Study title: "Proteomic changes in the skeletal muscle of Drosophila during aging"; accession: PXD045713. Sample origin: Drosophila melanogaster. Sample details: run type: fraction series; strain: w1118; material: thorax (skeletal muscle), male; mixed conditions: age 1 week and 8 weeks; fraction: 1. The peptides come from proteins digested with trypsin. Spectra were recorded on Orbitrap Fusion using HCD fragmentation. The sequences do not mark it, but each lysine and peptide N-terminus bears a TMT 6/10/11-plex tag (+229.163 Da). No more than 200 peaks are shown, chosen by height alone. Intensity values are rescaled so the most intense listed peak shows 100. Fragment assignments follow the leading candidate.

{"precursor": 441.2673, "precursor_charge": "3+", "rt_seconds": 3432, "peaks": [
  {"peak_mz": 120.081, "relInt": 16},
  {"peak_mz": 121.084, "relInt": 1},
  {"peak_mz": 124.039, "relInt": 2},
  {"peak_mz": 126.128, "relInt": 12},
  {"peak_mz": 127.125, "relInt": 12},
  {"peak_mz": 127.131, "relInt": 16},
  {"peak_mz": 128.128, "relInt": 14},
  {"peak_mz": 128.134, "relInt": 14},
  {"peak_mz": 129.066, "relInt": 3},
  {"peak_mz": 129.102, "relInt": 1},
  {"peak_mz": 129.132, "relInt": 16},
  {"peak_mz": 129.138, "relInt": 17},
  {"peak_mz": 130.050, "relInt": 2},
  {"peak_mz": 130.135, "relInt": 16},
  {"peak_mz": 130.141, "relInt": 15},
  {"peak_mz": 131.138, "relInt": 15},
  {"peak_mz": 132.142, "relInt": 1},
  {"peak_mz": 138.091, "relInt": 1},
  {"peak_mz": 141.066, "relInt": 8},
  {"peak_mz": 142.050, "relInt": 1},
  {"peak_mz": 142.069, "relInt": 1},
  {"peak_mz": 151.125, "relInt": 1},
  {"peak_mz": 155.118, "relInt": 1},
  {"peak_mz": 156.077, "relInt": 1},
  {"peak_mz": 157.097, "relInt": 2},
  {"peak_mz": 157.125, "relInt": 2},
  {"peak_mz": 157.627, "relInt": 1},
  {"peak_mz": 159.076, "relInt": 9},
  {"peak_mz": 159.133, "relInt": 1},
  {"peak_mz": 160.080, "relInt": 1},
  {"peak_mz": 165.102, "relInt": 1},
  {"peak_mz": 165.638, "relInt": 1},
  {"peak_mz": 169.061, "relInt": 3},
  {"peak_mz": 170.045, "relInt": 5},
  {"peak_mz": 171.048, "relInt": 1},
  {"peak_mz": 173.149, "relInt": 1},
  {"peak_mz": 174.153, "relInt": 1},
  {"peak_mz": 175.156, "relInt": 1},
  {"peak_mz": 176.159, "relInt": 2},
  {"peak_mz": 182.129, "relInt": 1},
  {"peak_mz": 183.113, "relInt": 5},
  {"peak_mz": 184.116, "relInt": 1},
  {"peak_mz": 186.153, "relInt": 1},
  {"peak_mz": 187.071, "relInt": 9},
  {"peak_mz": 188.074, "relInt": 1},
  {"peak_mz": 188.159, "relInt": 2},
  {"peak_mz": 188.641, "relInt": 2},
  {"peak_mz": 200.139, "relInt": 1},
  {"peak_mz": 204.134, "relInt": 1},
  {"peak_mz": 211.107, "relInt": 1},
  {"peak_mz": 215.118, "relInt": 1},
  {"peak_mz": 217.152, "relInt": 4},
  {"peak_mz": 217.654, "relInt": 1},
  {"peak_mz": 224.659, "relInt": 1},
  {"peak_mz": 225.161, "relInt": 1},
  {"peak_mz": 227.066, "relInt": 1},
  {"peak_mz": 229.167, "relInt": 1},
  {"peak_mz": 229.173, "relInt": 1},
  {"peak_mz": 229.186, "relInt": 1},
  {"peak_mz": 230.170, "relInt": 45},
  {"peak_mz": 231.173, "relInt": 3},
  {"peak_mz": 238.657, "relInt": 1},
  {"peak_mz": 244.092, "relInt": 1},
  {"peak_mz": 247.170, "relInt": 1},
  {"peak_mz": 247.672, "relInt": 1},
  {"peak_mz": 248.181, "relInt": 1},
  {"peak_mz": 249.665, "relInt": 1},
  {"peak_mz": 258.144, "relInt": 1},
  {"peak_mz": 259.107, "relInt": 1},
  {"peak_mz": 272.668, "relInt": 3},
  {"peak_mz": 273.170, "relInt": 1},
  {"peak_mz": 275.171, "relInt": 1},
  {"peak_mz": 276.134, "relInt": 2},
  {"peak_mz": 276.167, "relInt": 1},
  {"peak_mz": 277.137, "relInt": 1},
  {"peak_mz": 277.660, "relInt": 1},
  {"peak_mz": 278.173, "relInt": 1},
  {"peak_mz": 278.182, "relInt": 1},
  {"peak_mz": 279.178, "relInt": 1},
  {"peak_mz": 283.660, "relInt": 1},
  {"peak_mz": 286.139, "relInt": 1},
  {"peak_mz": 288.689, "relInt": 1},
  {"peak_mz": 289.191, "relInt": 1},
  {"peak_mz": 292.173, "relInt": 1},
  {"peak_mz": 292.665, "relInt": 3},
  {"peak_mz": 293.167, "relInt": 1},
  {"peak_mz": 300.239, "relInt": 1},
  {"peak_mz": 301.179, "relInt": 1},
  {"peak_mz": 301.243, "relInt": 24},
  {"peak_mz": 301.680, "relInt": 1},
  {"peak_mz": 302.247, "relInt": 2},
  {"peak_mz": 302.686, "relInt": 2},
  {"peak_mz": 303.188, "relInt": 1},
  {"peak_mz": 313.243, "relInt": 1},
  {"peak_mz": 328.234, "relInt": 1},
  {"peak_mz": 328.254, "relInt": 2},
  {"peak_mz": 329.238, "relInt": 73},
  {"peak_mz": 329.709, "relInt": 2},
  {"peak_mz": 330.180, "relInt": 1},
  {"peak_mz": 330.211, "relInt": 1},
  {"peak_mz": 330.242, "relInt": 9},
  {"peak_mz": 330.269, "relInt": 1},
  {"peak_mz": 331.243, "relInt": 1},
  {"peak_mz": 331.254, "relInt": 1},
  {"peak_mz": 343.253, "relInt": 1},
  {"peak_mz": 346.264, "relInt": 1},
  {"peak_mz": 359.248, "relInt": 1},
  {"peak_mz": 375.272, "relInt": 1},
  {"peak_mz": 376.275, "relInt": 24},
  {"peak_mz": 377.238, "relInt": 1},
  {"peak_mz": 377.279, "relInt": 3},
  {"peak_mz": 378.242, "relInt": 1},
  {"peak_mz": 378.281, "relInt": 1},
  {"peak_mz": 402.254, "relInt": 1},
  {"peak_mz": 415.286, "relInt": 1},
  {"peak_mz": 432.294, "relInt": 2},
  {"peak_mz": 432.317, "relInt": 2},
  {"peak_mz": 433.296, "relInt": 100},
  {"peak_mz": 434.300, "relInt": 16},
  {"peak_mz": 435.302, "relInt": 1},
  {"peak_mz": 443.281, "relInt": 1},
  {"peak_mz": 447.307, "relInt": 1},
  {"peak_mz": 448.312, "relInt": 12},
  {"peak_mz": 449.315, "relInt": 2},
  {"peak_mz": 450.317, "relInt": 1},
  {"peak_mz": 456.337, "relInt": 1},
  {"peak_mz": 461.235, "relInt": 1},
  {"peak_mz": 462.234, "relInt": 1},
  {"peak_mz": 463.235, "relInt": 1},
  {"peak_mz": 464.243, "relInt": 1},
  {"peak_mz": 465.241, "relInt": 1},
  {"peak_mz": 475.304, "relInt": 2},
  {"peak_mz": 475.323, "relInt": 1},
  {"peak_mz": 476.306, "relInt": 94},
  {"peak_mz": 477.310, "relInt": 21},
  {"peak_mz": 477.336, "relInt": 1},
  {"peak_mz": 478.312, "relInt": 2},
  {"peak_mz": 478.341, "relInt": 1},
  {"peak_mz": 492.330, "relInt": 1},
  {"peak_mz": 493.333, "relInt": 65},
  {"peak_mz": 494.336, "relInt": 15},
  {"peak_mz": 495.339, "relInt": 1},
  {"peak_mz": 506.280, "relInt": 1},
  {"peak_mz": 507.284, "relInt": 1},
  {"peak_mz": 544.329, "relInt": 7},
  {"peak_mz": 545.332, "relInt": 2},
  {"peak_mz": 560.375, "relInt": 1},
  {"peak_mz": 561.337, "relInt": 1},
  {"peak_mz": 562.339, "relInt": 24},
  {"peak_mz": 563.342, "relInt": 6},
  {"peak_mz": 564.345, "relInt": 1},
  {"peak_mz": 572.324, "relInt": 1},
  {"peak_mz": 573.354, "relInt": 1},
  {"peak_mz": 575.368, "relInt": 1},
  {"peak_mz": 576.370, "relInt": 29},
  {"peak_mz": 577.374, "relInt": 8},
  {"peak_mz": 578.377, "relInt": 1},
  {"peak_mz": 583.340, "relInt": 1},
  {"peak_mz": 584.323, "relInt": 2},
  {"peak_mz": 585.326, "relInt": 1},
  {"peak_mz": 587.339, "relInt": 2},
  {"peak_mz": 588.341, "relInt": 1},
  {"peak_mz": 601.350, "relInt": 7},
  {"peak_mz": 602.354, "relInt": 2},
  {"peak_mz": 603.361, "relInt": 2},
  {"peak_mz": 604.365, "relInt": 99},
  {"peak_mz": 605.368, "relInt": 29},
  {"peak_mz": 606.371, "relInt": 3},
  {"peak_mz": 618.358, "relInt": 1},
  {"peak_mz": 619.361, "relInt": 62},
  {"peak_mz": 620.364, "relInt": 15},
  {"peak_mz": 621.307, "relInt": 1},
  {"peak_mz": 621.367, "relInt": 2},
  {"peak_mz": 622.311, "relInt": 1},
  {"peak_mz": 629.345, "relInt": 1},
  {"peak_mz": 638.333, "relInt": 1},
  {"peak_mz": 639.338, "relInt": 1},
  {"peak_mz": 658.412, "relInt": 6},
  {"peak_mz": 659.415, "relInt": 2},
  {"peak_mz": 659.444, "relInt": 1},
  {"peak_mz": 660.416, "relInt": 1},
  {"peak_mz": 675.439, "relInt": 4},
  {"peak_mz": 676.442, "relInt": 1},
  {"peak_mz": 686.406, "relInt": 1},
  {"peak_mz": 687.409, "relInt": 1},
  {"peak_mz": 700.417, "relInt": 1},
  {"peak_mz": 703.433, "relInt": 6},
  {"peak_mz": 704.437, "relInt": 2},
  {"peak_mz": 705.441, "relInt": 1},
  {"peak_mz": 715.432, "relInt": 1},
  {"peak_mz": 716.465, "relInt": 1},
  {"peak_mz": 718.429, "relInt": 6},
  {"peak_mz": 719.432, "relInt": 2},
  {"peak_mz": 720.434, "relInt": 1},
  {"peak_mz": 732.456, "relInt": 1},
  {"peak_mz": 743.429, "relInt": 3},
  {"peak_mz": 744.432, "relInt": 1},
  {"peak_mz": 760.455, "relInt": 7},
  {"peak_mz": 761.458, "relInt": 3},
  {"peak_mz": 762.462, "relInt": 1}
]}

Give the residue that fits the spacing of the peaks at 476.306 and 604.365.
Spacing 128.059 -> glutamine (Q), residue mass 128.059.

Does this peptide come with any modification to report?
Modifications to report: none.

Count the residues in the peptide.
8 residues in total.

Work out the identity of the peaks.
- y1, 376.275
- y1^2, 188.641
- y2, 433.296
- y2^2, 217.152
- y3, 562.339
- y4, 619.361
- y5, 718.429
- b1, 329.238
- b2, 476.306
- b3, 604.365
- b4, 703.433
- b5, 760.455
- y1-NH3, 359.248
- y2-H2O, 415.286
- y3-H2O, 544.329
- y3-H2O^2, 272.668
- y4-H2O, 601.350
- y4-H2O^2, 301.179
- y5-H2O, 700.417
- b3-NH3, 587.339
- b4-NH3, 686.406
- b5-NH3, 743.429
- a1, 301.243
- a2, 448.312
- a3, 576.370
- a4, 675.439
- a5, 732.456
- int. VG-CO, 129.102
- int. VG, 157.097
- int. GE-CO, 159.076
- int. GE-H2O, 169.061
- int. GE, 187.071
- int. GEG, 244.092
- int. FQ, 276.134
- int. VGE, 286.139
- imm F, 120.081
- whole tag, 230.170
- reporter, 126.128
- reporter, 127.125
- reporter, 127.131
- reporter, 128.128
- reporter, 128.134
- reporter, 129.132
- reporter, 129.138
- reporter, 130.135
- reporter, 130.141
- reporter, 131.138
- imm F isotope, 121.084
- reporter isotope, 132.142
- int. GE-CO isotope, 160.080
- int. GE isotope, 188.074
- y2^2 isotope, 217.654
- whole tag isotope, 231.173
- y3-H2O^2 isotope, 273.170
- int. FQ isotope, 277.137
- y4-H2O^2 isotope, 301.680
- a1 isotope, 302.247
- y1 isotope, 377.279
- y1 2nd isotope, 378.281
- y2 isotope, 434.300
- y2 2nd isotope, 435.302
- a2 isotope, 449.315
- a2 2nd isotope, 450.317
- b2 isotope, 477.310
- b2 2nd isotope, 478.312
- y3-H2O isotope, 545.332
- y3 isotope, 563.342
- y3 2nd isotope, 564.345
- a3 isotope, 577.374
- a3 2nd isotope, 578.377
- b3-NH3 isotope, 588.341
- y4-H2O isotope, 602.354
- b3 isotope, 605.368
- b3 2nd isotope, 606.371
- y4 isotope, 620.364
- y4 2nd isotope, 621.367
- a4 isotope, 676.442
- b4-NH3 isotope, 687.409
- b4 isotope, 704.437
- b4 2nd isotope, 705.441
- y5 isotope, 719.432
- y5 2nd isotope, 720.434
- b5-NH3 isotope, 744.432
- b5 isotope, 761.458
- b5 2nd isotope, 762.462

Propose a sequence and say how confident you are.
VFQVGEGK (firm, 99%)